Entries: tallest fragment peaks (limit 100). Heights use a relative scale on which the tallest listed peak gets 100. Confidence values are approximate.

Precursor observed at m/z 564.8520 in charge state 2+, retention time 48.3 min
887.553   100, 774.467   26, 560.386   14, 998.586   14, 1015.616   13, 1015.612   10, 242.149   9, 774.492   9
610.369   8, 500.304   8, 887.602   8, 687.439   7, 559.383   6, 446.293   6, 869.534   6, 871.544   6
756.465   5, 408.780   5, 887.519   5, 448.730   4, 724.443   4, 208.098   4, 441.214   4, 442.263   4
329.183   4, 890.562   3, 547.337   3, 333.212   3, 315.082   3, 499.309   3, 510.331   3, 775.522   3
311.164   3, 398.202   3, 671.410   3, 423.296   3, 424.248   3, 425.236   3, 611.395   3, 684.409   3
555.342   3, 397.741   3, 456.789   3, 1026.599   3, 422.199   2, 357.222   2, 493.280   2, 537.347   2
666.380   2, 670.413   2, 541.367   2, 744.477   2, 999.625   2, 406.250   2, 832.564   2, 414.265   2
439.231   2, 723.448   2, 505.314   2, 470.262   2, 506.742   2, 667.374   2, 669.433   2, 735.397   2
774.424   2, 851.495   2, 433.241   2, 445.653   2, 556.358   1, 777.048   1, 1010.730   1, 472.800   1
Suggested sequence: IQLSQLLSVK (near certain)
Chemical formula: C51H93N13O15
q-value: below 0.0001
Protein's organism: Caulobacter vibrioides
Precursor neutral mass: 1127.689 Da
Order taken from the database: S8-K10
What each peak is:
333.212 y3
446.293 y4
559.383 y5
687.439 y6
774.467 y7
887.553 y8
1015.616 y9
242.149 b2
442.263 b4
541.367 y5-H2O
669.433 y6-H2O
670.413 y6-NH3
756.465 y7-H2O
869.534 y8-H2O
998.586 y9-NH3
499.309 y9-H2O 2+
424.248 b4-H2O
425.236 b4-NH3
666.380 b6-NH3
329.183 internal QLS

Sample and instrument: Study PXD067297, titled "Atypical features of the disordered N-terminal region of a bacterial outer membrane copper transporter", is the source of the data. The sample was taken from Caulobacter vibrioides NA1000. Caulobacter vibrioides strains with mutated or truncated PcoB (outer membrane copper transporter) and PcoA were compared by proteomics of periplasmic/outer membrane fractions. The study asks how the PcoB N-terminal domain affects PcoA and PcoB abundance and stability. Conditions of this sample: strain: NA1000; medium: PYE. Enzymatic digestion was performed using trypsin. Instrument = timsTOF Pro.